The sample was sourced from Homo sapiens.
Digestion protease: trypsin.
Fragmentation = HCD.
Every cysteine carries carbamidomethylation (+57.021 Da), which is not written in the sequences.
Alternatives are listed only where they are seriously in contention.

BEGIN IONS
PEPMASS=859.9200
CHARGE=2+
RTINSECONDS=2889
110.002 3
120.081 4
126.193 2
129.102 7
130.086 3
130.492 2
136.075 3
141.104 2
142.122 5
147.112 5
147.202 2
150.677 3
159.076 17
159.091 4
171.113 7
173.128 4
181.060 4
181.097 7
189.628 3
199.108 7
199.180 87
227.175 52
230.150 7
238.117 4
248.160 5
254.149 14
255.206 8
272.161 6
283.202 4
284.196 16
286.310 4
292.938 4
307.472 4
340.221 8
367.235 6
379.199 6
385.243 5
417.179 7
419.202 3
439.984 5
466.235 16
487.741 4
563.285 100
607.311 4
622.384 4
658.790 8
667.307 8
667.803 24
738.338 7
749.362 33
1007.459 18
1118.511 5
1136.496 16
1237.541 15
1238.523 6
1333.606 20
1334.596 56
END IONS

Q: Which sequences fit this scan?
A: LLGTPTEEQ[+0.9840]WPSMTK
Match probability: 99%
Other possibilities: none close

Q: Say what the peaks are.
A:
mz,ion
147.11,y1+
248.16,y2+
379.20,y3+
466.24,y4+
563.29,y5+
749.36,y6+
1007.46,y8+
1136.50,y9+
1237.54,y10+
1334.60,y11+
667.80,y11++
227.18,b2+
284.20,b3+
385.24,b4+
129.10,y1-H2O+
130.09,y1-NH3+
230.15,y2-H2O+
658.79,y11-H2O++
367.24,b4-H2O+
199.18,a2+
159.08,internal-GT
171.11,internal-LG
181.10,internal-TP-H2O
199.11,internal-TP
254.15,internal-LGT-H2O
272.16,internal-LGT
417.18,internal-PSMT
159.09,imm(W)

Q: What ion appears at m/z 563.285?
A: That peak, m/z 563.285, is y5+: the last 5 residues (PSMTK), charge 1+.

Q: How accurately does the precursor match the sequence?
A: Calculated m/z: 859.9189; error: +1.3 ppm.